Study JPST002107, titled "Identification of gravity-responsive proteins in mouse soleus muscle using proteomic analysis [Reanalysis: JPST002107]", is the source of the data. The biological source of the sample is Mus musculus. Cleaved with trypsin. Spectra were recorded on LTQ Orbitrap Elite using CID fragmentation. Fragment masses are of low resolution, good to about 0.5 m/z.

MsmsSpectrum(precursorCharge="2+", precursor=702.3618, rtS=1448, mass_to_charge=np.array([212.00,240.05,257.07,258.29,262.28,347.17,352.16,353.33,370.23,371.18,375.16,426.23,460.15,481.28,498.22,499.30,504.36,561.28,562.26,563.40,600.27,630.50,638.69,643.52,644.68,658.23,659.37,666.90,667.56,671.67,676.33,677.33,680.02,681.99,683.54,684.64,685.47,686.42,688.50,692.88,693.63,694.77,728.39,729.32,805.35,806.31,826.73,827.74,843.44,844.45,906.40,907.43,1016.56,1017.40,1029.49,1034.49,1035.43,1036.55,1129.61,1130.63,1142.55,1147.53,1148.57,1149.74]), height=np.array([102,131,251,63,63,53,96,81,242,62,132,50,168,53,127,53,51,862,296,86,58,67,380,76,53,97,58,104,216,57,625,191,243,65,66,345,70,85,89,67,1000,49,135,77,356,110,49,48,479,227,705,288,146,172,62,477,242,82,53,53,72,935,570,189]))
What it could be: {"AK[Carboxymethyl]LQTENGELSR": "75%"}
Precursor neutral mass: 1402.709 Da
What each peak is:
y2 +SR	262.28
y3 +L	375.16
y4 +E	504.36
y5 +G	561.28
y11^2+	666.90
b5	600.27
b7 +EN	843.44
b9 +GE	1029.49
b10 +L	1142.55
y9-NH3	1016.56
y10-NH3	1129.61
b2-H2O	240.05
b4-H2O	481.28
p-H2O^2+	693.63
y5 isotope	562.26
b7 isotope	844.45